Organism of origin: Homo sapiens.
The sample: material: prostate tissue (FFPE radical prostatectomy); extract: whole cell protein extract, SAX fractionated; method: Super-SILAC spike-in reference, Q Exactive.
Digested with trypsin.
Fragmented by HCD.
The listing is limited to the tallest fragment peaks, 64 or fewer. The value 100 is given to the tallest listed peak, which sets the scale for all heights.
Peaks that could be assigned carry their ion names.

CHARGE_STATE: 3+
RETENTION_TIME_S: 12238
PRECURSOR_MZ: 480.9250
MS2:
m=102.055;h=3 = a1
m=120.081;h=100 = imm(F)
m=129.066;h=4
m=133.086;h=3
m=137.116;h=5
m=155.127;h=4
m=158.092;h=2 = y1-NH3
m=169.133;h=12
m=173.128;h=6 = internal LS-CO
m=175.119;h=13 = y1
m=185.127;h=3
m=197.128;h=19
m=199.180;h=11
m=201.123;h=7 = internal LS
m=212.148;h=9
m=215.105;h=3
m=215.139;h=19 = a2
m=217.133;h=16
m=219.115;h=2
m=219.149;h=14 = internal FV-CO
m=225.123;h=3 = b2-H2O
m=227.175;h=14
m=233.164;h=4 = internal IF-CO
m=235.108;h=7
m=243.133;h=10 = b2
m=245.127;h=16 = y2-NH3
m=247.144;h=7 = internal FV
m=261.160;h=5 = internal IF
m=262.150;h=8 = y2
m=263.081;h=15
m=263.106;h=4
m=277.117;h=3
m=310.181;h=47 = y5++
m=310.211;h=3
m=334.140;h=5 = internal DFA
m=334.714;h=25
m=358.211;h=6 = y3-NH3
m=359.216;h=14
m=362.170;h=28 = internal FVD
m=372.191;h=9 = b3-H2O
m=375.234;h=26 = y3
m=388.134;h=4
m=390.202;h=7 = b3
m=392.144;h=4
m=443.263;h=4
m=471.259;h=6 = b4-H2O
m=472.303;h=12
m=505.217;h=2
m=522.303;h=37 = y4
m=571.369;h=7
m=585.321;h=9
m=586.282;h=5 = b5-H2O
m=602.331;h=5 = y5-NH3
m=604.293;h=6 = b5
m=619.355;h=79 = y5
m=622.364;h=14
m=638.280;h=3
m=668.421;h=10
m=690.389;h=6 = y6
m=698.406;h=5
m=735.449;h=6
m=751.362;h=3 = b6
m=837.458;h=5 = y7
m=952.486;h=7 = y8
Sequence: EIFVDFAPFLSR, probability 99%
Chemical formula: C70H101N15O18
Matched intensity: 66%
Bond coverage: 10 of 11